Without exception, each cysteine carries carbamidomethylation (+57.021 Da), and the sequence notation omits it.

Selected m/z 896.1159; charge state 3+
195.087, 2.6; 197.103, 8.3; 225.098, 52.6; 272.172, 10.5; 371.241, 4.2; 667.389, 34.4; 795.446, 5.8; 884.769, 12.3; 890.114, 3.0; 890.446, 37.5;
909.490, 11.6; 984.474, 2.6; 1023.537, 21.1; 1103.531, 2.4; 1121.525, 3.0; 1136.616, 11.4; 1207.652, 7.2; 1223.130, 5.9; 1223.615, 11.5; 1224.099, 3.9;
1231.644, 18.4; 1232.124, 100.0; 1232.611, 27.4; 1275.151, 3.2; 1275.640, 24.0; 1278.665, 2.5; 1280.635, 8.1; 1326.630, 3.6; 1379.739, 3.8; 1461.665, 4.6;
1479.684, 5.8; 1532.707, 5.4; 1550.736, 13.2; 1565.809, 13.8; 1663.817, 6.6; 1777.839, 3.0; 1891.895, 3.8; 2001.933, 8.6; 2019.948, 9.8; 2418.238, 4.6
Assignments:
y2 272.172
y3 371.241
y6 667.389
y7 795.446
y8 909.490
y9 1023.537
y10 1136.616
y11 1207.652
y13 1379.739
y15 1565.809
y25^2+ 1275.151
b2 225.098
b11 1121.525
b15 1479.684
b16 1550.736
b17 1663.817
b18 1777.839
b19 1891.895
b20 2019.948
b11-H2O 1103.531
b15-H2O 1461.665
b16-H2O 1532.707
b20-H2O 2001.933
a2 197.103
parent-H2O^3+ 890.114
parent-NH3^3+ 890.446
Proposed sequence: HSPTATRPSAN[+0.9840]GETAALNNQPAQVPR (85%)
Elemental formula: C111H180N38O40
Theoretical neutral mass: 2685.3219 Da
Explained intensity: 56%
Cleavages seen: 12 of 25
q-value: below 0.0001
Protein: Aquaporin (SMACR_08513, A0A8S8ZNA3)
Residues: 383-408
Protein's organism: Sordaria macrospora

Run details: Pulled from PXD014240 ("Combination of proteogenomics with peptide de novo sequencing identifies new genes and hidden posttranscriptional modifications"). In terms of species, the sample is from Sordaria macrospora. Digestion was done with trypsin.